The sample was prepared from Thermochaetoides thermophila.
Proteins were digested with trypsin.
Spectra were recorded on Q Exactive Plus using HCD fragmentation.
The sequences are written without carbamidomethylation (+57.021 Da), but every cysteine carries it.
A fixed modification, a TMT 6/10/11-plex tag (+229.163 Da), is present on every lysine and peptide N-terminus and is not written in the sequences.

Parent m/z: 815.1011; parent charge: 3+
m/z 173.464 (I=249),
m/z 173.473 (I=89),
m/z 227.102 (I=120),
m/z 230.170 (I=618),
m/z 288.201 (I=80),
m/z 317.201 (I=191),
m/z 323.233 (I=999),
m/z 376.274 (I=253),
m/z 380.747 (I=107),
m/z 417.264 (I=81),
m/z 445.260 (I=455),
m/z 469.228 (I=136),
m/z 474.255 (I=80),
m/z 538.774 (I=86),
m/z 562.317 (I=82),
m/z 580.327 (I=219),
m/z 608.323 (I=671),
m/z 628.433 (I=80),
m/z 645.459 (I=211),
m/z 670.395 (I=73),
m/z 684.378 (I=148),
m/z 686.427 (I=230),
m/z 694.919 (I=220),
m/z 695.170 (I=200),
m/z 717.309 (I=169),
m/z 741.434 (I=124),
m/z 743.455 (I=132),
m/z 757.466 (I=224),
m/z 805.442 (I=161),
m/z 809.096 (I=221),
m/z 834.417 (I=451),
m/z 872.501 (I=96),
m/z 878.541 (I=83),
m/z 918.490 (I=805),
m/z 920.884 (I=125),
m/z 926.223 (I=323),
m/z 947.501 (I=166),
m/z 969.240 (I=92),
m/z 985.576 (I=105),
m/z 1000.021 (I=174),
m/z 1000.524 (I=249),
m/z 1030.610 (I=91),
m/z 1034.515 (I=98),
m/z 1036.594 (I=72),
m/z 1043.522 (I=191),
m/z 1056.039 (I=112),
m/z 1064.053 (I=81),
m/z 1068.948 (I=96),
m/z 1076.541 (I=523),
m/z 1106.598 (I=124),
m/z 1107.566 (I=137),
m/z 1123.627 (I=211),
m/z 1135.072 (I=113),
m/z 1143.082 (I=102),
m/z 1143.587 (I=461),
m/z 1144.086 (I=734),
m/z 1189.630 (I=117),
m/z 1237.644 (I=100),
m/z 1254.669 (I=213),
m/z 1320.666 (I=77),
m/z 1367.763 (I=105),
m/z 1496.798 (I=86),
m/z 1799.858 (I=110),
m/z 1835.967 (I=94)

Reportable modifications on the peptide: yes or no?
No, nothing to report.

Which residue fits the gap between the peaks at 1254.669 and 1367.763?
Between the peaks lies a gap of 113.094, matching leucine or isoleucine (L/I), for which the residue mass is 113.084.

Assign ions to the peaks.
376.274 → y1
645.459 → y3
323.233 → y3 2+
380.747 → y4 2+
1036.594 → y6
1123.627 → y7
562.317 → y7 2+
1254.669 → y8
1367.763 → y9
684.378 → y9 2+
1496.798 → y10
805.442 → y11 2+
1835.967 → y13
918.490 → y13 2+
1000.021 → y14 2+
1064.053 → y15 2+
317.201 → b1
445.260 → b2
608.323 → b3
834.417 → b5
947.501 → b6
1076.541 → b7
1189.630 → b8
1320.666 → b9
1034.515 → b15 2+
628.433 → y3-NH3
743.455 → y4-NH3
872.501 → y5-NH3
1106.598 → y7-NH3
1237.644 → y8-NH3
417.264 → a2
580.327 → a3
809.096 → precursor-H2O 3+
227.102 → internal PE
469.228 → internal PEIE
230.170 → whole tag
1000.524 → y14 2+ isotope

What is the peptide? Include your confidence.
SQYPEIEIMSFEDLRK, probability 99%